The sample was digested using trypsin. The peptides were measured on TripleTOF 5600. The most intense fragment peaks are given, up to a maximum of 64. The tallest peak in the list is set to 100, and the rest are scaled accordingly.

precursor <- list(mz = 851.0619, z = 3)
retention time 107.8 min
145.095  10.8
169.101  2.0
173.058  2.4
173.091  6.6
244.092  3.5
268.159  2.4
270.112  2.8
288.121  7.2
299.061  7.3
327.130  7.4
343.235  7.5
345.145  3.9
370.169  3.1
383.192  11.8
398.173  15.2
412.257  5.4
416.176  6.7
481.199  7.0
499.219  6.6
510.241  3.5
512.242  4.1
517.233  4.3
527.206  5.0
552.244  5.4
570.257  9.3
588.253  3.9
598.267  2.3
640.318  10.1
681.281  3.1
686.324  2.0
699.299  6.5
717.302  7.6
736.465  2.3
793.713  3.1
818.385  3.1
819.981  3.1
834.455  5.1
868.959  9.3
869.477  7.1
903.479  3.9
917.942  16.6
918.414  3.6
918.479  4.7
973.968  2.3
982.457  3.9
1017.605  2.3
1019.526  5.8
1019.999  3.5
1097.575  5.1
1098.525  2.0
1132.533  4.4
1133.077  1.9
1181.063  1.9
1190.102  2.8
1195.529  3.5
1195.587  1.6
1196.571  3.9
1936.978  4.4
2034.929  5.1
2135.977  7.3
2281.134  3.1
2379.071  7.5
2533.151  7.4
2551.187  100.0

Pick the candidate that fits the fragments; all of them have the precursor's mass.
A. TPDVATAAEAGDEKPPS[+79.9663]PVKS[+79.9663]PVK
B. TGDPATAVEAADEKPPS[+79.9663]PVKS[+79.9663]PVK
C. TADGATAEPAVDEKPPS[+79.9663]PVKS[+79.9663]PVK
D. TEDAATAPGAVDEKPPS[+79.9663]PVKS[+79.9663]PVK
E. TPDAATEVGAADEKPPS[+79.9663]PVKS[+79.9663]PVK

(C)
In terms of matched b and y ions, the counts are 4 for A, 4 for B, 17 for C, 4 for D and 4 for E.

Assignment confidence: near certain, 99%
Annotation: 343.235 y3, 510.241 y4, 834.455 y7, 1195.529 y10, 917.942 y16 2+, 982.457 y17 2+, 2034.929 y18, 2135.977 y19, 1132.533 y21 2+, 2379.071 y22, 173.091 b2, 288.121 b3, 345.145 b4, 416.176 b5, 517.233 b6, 588.253 b7, 717.302 b8, 412.257 y4-H3PO4, 736.465 y7-H3PO4, 903.479 y8-H3PO4, 1097.575 y10-H3PO4, 868.959 y16-H3PO4 2+, 973.968 y17-NH3 2+, 1936.978 y18-H3PO4, 1019.526 y19-H3PO4 2+, 2281.134 y22-H3PO4, 1181.063 y22-H2O 2+, 270.112 b3-H2O, 327.130 b4-H2O, 398.173 b5-H2O, 499.219 b6-H2O, 570.257 b7-H2O, 699.299 b8-H2O, 145.095 a2, 244.092 int. ADG, 383.192 int. PAVD, 686.324 int. PPS[+79.9663]PVK